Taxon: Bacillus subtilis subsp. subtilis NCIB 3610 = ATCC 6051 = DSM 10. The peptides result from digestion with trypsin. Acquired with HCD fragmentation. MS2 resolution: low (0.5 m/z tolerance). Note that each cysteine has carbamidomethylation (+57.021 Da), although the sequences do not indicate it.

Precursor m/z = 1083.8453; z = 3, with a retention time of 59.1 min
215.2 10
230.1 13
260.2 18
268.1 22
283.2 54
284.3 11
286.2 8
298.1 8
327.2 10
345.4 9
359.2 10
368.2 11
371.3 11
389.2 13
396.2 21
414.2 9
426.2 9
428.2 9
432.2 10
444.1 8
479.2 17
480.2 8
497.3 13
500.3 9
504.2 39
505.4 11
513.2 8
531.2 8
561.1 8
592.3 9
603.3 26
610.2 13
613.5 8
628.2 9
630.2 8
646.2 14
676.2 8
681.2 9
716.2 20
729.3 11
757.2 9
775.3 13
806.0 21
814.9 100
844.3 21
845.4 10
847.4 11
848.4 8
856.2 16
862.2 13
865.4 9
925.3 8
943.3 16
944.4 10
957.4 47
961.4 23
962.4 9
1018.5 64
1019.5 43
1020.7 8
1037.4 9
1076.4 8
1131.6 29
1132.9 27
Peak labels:
215.2: b2
260.2: y2
298.1: b3-H2O
389.2: y3
426.2: b4-H2O
444.1: b4
504.2: y4
505.4: y4 iso1
513.2: b5-H2O
531.2: b5
603.3: y5
628.2: b6-H2O
646.2: b6
716.2: y6
757.2: b7-H2O
775.3: b7
814.9: y15^2+
844.3: b8-H2O
845.4: b8-H2O iso1
847.4: y7
848.4: y7 iso1
862.2: b8
865.4: y16^2+
943.3: b9-H2O
957.4: y18^2+
961.4: y8
962.4: y8 iso1
1018.5: y9
1019.5: y9 iso1
1076.4: b10
1131.6: y10
ID: VDTQSDESVDTCPSTPGQLTLGNMLVDELK (almost certain, 99%)
Monoisotopic mass: 3248.5065 Da | Explained intensity: 60% | Bonds covered: 19 of 29 | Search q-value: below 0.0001 | From protein: Peptidase T (pepT, P55179) | Residues: 15-44 | Measured neutral mass: 3248.514 Da